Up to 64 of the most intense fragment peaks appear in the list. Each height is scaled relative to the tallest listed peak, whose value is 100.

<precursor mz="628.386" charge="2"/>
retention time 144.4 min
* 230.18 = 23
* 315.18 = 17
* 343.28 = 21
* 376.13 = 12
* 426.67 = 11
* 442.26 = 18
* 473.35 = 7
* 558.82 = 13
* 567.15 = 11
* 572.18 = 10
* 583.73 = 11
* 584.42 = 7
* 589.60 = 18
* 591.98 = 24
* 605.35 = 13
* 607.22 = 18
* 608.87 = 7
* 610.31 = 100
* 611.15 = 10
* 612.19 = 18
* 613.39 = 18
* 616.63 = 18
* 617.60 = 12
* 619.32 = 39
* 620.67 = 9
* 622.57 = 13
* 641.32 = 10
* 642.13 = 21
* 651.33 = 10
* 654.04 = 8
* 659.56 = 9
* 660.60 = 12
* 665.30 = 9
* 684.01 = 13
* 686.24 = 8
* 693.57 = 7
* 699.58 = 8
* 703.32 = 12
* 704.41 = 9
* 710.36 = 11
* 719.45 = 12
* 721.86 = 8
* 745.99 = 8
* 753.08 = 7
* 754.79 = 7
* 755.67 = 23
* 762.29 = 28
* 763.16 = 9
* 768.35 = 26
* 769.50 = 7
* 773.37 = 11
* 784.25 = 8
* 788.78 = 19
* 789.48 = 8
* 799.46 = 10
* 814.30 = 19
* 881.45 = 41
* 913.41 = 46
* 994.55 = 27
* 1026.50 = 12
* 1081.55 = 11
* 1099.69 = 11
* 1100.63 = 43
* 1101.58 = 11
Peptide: [+229.1629]-IVYYILSR, probability 99%
Formula: C58[13C]4H99N12[15N]O14 | Explained intensity: 28% | Species: Homo sapiens | Precursor neutral mass: 1254.757 Da | Residues whose order the peaks leave open: none
Interpreted peaks:
m/z 913.41: y7
m/z 881.45: b5
m/z 619.32: prec-H2O²⁺
m/z 994.55: b6
m/z 768.35: b4
m/z 343.28: b1
m/z 814.30: y6
m/z 442.26: b2
m/z 315.18: a1
m/z 605.35: b3
m/z 1081.55: b7
m/z 651.33: y5
m/z 769.50: b4+i

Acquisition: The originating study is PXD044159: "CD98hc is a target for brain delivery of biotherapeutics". The sample derives from Homo sapiens. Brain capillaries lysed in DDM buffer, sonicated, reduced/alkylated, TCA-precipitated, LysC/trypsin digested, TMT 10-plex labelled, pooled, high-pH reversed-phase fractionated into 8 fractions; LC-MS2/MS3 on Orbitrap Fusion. Protein cleavage by trypsin. MS instrument: Orbitrap Fusion | fragmentation: CID. Fragment tolerance: 0.5 m/z.